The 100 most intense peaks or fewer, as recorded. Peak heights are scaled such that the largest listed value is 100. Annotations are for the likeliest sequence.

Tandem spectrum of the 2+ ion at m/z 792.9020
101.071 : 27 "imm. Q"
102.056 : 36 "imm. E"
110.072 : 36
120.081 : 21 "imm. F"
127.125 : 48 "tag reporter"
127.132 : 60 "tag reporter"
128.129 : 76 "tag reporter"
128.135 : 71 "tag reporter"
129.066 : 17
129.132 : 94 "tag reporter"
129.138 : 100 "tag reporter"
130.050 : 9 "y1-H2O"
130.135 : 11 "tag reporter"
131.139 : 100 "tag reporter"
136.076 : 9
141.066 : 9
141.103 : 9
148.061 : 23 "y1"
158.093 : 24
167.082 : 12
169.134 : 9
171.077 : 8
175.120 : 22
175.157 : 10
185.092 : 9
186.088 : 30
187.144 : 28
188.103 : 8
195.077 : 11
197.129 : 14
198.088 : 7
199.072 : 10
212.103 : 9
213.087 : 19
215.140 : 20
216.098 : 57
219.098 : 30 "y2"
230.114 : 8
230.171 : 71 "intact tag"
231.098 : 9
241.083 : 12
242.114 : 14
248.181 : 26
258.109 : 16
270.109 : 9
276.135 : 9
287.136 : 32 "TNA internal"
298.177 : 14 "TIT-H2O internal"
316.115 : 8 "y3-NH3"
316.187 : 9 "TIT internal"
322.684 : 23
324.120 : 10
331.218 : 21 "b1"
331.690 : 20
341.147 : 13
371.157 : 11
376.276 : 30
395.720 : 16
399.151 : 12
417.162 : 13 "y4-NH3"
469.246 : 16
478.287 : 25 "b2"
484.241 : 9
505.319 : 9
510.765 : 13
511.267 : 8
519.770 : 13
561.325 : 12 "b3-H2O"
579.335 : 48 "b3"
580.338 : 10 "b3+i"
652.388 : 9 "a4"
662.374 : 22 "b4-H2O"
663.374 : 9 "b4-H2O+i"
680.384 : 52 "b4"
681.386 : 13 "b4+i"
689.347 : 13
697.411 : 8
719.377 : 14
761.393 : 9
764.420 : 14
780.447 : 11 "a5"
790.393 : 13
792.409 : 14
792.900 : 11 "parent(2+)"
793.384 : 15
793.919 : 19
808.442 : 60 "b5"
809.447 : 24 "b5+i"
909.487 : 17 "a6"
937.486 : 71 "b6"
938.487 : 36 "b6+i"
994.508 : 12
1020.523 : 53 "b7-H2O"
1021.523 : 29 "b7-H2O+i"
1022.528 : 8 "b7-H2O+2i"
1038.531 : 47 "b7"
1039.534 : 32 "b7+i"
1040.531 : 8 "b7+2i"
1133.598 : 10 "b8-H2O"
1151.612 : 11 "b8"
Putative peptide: [TMT6plex]-TFTTQETITNAE
Match confidence: secure
Monoisotopic mass: 1583.7882 Da
Error: +0.8 ppm
Bond coverage: 10 of 11
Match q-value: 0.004
Species: Oreochromis niloticus
Precursor neutral mass: 1583.789 Da
Order taken from the database: T9-N10

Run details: The sample derives from Oreochromis niloticus niloticus. Sample details: fraction: 5. Digest: trypsin. Fragmentation: HCD; instrument: Q Exactive.